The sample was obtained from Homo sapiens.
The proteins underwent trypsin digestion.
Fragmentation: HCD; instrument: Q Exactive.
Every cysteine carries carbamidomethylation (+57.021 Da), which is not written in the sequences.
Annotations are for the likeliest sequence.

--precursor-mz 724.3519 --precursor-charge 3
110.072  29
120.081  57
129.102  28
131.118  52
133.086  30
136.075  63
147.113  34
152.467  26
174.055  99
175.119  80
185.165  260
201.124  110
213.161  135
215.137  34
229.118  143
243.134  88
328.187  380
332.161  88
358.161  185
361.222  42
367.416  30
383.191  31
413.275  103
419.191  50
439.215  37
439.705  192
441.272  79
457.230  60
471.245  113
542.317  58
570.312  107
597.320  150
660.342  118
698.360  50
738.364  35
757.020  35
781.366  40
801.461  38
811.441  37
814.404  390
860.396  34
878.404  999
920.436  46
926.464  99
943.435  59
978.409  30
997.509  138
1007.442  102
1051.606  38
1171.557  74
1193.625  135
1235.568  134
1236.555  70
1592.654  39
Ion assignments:
y1 175.119
y6 698.360
y7 811.441
y8 926.464
y9 997.509
y11 1193.625
y11++ 597.320
y17++ 920.436
b2 332.161
b3 419.191
b8 978.409
immonium H 110.072
Ranking:
1. LW[+31.9898]SLDSDEPVADIEGHTVR | low, 40%
Measured neutral mass: 2170.034 Da